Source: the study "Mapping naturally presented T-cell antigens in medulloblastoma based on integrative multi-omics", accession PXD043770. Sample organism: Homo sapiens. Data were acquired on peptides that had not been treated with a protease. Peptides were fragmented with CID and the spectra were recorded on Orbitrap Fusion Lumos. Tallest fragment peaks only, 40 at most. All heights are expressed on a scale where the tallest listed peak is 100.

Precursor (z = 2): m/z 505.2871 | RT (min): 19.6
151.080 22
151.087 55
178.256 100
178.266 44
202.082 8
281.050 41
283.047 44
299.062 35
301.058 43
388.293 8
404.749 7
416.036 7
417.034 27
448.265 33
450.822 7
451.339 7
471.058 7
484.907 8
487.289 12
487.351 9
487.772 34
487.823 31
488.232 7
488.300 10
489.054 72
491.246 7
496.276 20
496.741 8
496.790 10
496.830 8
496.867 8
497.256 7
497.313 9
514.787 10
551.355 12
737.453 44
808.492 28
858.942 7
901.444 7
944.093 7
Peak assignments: 388.293 [y3+], 551.355 [y4+], 737.453 [y6+], 808.492 [y7+], 404.749 [y7++], 448.265 [y8++], 202.082 [b2+], 496.276 [prec-H2O++]
Candidates:
  NSASVYIKK: very strong
Chemical formula: C45H76N12O14; Mass error: -0.7 ppm; Bonds covered: 5 of 8; Species: Homo sapiens; Observed mass: 1008.560 Da; Stretches of unproven order: S4-V5, I7-K9